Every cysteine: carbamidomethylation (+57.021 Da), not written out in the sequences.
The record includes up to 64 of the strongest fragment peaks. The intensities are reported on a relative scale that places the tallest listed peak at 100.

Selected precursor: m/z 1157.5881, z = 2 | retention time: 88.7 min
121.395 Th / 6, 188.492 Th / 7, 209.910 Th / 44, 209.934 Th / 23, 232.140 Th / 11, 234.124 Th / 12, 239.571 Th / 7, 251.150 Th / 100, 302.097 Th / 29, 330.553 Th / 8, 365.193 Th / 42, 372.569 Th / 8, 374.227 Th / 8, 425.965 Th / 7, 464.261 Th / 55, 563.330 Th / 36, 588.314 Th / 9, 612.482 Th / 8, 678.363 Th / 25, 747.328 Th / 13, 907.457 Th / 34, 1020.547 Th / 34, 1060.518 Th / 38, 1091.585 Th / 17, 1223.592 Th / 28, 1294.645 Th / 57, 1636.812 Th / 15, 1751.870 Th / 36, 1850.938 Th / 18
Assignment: LHNVVDTQIAYSLIEEQEGR (confidence 99%)
Modified residues: none
Formula: C100H160N28O35
Precursor error: +0.7 ppm
Matched intensity: 61%
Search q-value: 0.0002
Observed mass: 2313.162 Da
Residues the ladder does not order: L1-H2, T7-Q8, S12-I14, E15-E18, G19-R20
Peaks accounted for: {"y(2)": 232.140, "y(6)": 747.328, "y(9)": 1060.518, "y(10)": 1223.592, "y(14)": 1636.812, "b(2)": 251.150, "b(3)": 365.193, "b(4)": 464.261, "b(5)": 563.330, "b(6)": 678.363, "b(8)": 907.457, "b(9)": 1020.547, "b(10)": 1091.585}

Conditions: This sample is of Arabidopsis thaliana origin. Sample details: strain: Columbia-0; genotype: wild type. Protease: trypsin. Instrument and fragmentation method: Q Exactive HF, HCD.